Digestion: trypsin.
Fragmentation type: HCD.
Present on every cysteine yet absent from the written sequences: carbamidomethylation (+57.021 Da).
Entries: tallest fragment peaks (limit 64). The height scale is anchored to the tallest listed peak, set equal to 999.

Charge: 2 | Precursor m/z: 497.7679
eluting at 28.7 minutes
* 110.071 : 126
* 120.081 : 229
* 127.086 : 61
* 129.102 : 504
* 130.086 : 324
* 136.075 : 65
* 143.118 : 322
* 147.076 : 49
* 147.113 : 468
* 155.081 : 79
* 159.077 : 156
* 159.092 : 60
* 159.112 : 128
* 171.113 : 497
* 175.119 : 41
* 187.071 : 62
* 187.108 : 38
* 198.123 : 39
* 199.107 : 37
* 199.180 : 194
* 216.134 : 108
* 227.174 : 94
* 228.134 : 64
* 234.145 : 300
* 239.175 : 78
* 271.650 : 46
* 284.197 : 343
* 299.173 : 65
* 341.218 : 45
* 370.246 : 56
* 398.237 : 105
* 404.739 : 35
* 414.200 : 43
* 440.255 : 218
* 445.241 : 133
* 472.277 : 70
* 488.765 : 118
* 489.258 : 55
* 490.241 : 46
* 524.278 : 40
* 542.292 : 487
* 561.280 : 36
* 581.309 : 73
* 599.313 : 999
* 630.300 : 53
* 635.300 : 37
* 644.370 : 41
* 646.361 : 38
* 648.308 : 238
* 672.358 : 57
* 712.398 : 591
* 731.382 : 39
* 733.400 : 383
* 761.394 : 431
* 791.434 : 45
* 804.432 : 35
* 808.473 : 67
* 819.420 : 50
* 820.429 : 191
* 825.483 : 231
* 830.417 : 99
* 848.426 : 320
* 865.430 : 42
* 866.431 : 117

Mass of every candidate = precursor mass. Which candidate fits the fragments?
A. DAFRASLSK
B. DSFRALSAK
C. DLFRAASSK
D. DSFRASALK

A
The number of matched b and y ions is 11 for A, 3 for B, 5 for C and 3 for D.

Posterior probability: 99%
Fragment annotation:
  120.081 immonium F
  129.102 y1-H2O
  130.086 y1-NH3
  147.113 y1
  159.077 a2
  187.071 b2
  216.134 y2-H2O
  234.145 y2
  404.739 y7²⁺
  440.255 y8²⁺
  488.765 precursor-H2O²⁺
  489.258 precursor-NH3²⁺
  490.241 b4
  561.280 b5
  630.300 b6-H2O
  644.370 y6-NH3
  648.308 b6
  733.400 a7
  761.394 b7
  791.434 y7-NH3
  808.473 y7
  820.429 a8
  830.417 b8-H2O
  848.426 b8